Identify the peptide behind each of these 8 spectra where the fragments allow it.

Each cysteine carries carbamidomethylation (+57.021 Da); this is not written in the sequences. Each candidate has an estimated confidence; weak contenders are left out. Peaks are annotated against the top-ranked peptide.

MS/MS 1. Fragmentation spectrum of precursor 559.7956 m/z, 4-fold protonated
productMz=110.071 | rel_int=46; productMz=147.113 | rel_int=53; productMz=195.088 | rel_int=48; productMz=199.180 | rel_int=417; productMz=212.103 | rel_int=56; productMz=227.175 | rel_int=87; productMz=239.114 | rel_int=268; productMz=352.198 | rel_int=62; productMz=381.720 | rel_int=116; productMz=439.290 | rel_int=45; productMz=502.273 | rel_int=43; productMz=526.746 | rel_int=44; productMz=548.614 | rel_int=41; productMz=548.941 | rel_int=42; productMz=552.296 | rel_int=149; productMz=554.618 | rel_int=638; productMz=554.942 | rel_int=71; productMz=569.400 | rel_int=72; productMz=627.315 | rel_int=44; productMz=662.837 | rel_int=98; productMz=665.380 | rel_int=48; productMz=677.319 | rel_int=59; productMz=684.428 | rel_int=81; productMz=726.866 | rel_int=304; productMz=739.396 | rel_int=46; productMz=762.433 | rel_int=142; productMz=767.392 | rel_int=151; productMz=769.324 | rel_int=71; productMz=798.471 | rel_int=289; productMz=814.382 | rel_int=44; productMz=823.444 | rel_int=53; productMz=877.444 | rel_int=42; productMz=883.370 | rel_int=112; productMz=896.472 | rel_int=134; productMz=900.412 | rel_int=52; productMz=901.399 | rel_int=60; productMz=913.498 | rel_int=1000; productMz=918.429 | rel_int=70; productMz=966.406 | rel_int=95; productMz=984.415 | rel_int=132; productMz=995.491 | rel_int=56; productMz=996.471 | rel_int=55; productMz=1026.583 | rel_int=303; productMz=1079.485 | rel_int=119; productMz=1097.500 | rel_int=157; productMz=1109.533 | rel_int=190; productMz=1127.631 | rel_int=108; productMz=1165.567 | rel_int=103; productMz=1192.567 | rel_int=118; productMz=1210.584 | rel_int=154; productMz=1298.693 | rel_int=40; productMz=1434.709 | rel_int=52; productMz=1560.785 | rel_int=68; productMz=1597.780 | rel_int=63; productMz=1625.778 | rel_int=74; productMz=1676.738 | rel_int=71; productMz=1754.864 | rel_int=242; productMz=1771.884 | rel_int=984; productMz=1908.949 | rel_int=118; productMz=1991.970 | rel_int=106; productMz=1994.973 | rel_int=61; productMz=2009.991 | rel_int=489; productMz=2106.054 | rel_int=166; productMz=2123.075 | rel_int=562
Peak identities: no assignments
Shortlist: unidentified

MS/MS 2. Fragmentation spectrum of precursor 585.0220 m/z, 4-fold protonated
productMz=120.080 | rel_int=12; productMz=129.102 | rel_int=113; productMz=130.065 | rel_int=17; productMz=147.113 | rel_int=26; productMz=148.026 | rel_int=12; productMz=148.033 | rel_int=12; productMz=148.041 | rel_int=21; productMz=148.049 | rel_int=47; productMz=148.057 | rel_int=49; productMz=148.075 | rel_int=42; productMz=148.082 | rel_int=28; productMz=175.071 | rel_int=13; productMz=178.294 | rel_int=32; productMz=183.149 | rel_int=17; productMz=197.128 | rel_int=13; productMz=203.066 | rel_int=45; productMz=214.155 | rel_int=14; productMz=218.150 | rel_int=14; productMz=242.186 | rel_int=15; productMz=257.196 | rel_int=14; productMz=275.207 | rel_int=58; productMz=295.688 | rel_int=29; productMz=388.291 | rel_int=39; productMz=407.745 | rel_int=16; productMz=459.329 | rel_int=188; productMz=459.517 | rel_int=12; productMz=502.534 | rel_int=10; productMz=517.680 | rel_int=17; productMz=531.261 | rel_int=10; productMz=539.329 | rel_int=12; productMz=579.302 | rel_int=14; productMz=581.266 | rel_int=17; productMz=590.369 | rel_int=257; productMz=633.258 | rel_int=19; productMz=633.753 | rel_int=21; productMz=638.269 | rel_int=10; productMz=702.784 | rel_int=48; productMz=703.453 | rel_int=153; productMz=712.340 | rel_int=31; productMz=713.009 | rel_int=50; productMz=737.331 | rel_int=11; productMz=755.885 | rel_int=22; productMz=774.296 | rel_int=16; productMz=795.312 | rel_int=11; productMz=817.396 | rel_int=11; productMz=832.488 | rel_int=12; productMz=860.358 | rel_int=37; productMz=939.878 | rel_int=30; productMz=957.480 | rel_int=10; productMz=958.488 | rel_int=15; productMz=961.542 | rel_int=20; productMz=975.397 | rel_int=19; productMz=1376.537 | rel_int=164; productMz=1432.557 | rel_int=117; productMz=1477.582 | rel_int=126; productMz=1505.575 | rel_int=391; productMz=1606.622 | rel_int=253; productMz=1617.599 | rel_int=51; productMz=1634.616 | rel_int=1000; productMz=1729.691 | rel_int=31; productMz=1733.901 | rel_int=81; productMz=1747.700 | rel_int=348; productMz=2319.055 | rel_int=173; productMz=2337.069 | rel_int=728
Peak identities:
147.113 → y1
275.207 → y2
388.291 → y3
459.329 → y4
590.369 → y5
295.688 → y5^2+
703.453 → y6
832.488 → y7
961.542 → y8
817.396 → y13^2+
712.340 → y17^3+
203.066 → b2
1376.537 → b11
1505.575 → b12
1634.616 → b13
1747.700 → b14
129.102 → y1-H2O
257.196 → y2-H2O
407.745 → y7-H2O^2+
1617.599 → b13-NH3
1729.691 → b14-H2O
175.071 → a2
1477.582 → a12
1606.622 → a13
2337.069 → p
242.186 → int. LK
Shortlist:
* SDLEMQYETLQEELMALKK with a calcium ion in place of two protons (+37.947 Da) (unlocalised): probable, 90%
Organism: Homo sapiens

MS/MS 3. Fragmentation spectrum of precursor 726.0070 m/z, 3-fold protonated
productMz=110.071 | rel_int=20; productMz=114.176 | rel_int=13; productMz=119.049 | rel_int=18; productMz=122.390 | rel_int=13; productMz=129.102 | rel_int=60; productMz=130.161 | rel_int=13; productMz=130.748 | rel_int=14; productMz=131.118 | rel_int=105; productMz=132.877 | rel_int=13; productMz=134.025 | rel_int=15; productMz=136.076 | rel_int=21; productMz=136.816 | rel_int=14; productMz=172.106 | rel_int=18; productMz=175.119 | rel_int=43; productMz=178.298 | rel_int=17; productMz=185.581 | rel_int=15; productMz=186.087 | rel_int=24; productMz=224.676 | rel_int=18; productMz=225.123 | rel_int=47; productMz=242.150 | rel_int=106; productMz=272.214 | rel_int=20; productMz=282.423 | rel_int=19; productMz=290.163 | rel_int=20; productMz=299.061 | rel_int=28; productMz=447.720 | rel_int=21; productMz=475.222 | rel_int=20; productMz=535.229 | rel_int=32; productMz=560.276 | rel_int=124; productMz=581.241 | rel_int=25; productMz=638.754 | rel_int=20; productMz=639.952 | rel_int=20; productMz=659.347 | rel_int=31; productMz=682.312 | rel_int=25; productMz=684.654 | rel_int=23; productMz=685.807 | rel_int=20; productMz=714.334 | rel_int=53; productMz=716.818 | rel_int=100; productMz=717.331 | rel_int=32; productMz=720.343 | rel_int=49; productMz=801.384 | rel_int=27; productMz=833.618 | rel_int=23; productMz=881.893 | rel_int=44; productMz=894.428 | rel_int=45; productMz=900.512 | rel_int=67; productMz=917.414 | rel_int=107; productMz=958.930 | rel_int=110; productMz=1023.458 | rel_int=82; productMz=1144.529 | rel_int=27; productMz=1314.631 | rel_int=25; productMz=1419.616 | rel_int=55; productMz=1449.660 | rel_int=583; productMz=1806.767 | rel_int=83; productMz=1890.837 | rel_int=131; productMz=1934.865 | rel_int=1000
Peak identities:
900.512 → y8
881.893 → y15^2+
917.414 → y16^2+
1934.865 → y17
242.150 → b2
581.241 → b10^2+
638.754 → b11^2+
129.102 → y1-H2O
958.930 → y17-H2O^2+
1023.458 → y18-NH3^2+
225.123 → b2-NH3
136.076 → immonium Y
Shortlist:
* LQTASDESYKDPTNIQLSK with a calcium ion in place of two protons (+37.947 Da); the site is not settled: uncertain, 40%
* something unlisted: uncertain, 60%

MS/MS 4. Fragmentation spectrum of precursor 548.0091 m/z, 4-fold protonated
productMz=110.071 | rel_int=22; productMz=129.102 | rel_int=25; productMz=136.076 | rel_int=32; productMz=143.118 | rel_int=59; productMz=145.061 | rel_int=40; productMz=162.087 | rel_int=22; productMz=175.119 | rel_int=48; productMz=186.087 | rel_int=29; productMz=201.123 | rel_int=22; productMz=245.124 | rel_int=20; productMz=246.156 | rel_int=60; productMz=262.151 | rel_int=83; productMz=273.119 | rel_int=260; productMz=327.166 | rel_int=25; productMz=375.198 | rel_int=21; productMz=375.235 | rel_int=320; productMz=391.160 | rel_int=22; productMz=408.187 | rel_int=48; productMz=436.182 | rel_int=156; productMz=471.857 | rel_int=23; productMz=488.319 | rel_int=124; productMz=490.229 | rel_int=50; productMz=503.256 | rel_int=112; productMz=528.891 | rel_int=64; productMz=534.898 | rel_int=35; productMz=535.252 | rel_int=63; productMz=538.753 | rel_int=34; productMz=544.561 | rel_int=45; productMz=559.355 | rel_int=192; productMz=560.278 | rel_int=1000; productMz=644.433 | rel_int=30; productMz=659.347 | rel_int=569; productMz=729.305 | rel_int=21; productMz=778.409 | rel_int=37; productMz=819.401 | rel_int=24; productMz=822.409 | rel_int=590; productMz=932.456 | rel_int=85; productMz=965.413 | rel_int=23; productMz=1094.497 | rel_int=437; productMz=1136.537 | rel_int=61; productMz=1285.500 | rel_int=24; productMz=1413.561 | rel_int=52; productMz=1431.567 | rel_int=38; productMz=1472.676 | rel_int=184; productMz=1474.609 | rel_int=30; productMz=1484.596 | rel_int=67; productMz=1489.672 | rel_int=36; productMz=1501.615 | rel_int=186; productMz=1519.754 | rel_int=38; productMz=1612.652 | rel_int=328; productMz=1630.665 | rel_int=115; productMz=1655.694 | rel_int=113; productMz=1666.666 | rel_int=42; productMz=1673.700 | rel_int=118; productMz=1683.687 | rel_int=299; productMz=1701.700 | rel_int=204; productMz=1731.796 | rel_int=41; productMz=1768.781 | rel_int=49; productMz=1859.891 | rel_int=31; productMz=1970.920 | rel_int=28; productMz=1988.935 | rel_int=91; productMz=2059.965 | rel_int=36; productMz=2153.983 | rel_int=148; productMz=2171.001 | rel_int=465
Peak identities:
175.119 → y1
262.151 → y2
375.235 → y3
488.319 → y4
559.355 → y5
1136.537 → y10
1489.672 → y13
1731.796 → y15
1859.891 → y16
1988.935 → y17
2059.965 → y18
1431.567 → b12
1630.665 → b14
1701.700 → b15
245.124 → y2-NH3
1970.920 → y17-H2O
1285.500 → b11-H2O
1413.561 → b12-H2O
1484.596 → b13-H2O
1612.652 → b14-H2O
1683.687 → b15-H2O
1673.700 → a15
110.071 → immonium H
Shortlist:
* EAEKLESEHPDQAQAILSR + a calcium ion in place of two protons (+37.947 Da) (site open): probable, 90%
Organism: Homo sapiens

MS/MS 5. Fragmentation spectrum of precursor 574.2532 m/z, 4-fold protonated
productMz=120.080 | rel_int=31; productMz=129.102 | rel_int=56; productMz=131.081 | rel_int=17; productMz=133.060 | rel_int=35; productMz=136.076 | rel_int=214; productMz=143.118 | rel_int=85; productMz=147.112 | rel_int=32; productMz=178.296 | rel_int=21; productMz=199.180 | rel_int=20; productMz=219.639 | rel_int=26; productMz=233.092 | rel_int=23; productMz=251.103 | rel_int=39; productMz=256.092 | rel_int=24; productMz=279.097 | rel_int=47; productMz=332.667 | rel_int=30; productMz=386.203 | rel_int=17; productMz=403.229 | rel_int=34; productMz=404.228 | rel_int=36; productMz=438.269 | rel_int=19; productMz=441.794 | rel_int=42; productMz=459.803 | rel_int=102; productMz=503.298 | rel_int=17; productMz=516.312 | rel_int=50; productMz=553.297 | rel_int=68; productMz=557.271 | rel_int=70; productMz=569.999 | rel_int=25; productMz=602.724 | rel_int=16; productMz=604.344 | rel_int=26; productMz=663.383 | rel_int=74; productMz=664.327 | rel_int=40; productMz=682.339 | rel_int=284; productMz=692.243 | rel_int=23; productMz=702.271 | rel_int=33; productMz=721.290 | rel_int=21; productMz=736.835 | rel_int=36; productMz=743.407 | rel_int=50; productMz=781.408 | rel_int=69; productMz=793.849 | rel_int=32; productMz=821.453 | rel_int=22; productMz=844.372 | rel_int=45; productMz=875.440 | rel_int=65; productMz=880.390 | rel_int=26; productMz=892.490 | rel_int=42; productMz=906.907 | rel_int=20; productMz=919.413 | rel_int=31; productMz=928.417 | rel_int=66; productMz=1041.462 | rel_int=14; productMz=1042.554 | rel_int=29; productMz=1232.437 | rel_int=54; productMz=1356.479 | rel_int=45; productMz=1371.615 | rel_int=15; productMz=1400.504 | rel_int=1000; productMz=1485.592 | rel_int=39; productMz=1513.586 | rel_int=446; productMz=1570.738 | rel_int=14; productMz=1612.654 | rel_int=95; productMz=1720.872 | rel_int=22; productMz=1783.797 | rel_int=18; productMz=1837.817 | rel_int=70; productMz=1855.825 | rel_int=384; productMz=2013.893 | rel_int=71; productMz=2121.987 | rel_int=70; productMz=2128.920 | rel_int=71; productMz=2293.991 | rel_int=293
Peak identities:
147.112 → y1
438.269 → y3
219.639 → y3^2+
553.297 → y4
682.339 → y5
781.408 → y6
1400.504 → b12
1513.586 → b13
1612.654 → b14
129.102 → y1-H2O
664.327 → y5-H2O
332.667 → y5-H2O^2+
1485.592 → a13
569.999 → p-NH3^4+
2293.991 → p
251.103 → int. DY-CO
279.097 → int. DY
136.076 → immonium Y
Shortlist:
* TSQNSELNNMQDLVEDYKK plus a calcium ion in place of two protons (+37.947 Da), site not determined: uncertain, 40%
* something unlisted: uncertain, 60%

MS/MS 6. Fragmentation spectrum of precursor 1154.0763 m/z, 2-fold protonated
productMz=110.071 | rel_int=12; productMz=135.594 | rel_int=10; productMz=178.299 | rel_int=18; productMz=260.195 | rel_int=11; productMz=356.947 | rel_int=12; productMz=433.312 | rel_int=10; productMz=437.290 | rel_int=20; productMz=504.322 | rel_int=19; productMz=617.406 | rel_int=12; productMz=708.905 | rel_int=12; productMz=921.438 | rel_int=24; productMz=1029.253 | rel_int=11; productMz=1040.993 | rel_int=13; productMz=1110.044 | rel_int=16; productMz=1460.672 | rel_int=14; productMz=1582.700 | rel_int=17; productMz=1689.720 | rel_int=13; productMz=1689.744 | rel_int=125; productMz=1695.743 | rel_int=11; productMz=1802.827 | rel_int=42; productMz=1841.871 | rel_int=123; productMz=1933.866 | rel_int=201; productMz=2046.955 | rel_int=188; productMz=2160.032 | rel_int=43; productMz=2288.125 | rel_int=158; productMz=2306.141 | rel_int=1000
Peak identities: no assignments
Shortlist: unassigned

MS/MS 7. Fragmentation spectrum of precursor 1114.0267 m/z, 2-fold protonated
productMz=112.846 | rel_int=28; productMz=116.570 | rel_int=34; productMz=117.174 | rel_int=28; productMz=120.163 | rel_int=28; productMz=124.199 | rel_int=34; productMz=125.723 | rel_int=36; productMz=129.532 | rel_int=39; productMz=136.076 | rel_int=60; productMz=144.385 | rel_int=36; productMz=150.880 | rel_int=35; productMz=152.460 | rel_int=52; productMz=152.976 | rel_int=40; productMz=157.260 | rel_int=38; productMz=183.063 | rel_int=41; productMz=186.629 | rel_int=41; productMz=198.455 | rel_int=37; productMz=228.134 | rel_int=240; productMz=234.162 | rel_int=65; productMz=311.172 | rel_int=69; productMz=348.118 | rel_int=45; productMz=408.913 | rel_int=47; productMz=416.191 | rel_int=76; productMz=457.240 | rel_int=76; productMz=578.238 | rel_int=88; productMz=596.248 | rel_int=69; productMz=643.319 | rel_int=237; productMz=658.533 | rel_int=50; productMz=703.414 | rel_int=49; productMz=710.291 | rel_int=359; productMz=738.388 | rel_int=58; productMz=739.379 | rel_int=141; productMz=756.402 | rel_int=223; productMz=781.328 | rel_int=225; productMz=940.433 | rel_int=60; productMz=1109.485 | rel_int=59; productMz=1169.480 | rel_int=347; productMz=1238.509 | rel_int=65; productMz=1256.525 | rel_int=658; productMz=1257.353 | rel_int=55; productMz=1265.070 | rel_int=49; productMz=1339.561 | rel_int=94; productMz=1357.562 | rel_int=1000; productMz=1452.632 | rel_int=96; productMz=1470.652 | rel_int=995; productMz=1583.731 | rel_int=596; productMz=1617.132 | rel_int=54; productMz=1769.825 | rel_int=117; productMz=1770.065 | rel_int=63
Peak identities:
596.248 → y5
710.291 → y6
228.134 → b2
578.238 → y5-H2O
Shortlist:
* INSHHLHNNISHINSRSSC: outside chance, 25%
* something unlisted: favoured, 75%

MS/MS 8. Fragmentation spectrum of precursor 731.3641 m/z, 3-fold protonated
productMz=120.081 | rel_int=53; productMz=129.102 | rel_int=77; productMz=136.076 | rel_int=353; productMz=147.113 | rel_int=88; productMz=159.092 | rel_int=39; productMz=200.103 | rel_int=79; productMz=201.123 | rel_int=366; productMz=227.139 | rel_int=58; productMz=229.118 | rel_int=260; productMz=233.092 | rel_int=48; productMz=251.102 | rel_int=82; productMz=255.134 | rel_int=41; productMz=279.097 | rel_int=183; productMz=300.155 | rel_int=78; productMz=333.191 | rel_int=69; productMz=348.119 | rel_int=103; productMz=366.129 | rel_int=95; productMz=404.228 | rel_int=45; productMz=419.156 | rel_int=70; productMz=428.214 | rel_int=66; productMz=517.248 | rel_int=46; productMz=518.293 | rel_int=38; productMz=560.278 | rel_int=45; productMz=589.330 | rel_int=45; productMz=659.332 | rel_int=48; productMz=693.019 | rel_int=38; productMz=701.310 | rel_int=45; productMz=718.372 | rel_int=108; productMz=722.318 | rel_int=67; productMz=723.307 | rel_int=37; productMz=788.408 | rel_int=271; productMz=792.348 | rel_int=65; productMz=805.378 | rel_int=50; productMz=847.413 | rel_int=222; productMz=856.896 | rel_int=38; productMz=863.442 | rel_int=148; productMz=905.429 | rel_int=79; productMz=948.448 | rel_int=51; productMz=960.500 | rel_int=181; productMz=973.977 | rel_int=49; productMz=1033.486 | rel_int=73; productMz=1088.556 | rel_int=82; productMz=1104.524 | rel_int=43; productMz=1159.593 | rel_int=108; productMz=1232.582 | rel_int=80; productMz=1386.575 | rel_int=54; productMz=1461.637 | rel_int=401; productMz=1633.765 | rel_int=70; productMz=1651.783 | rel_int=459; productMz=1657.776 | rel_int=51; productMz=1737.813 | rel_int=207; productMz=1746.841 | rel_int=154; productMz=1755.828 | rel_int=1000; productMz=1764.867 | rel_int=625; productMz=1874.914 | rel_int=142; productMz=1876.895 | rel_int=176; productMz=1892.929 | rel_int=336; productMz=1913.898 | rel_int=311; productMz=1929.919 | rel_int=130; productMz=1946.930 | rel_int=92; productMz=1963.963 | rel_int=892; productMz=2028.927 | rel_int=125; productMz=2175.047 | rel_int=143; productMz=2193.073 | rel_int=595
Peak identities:
147.113 → y1
518.293 → y4
589.330 → y5
718.372 → y6
847.413 → y7
960.500 → y8
1088.556 → y9
1159.593 → y10
1651.783 → y14
1764.867 → y15
1892.929 → y16
1963.963 → y17
693.019 → y18^3+
229.118 → b2
300.155 → b3
428.214 → b4
792.348 → b7
905.429 → b8
1033.486 → b9
1104.524 → b10
1232.582 → b11
129.102 → y1-H2O
1633.765 → y14-H2O
1874.914 → y16-H2O
1946.930 → y17-NH3
973.977 → y17-NH3^2+
1657.776 → b15-NH3
2028.927 → b18-NH3
201.123 → a2
200.103 → int. AQ
Shortlist:
* DLAQINDLQAQLEEANKEK with a sodium ion in place of a proton (+21.982 Da); the site is not settled: probable, 90%
Organism: Homo sapiens

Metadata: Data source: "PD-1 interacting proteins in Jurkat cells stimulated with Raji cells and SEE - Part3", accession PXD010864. Sampled organism(s): Homo sapiens. Protein cleavage by trypsin. The instrument was Orbitrap Fusion Lumos. The peak lists were processed by MaxQuant, which moves fragments of known charge to their 1+ m/z.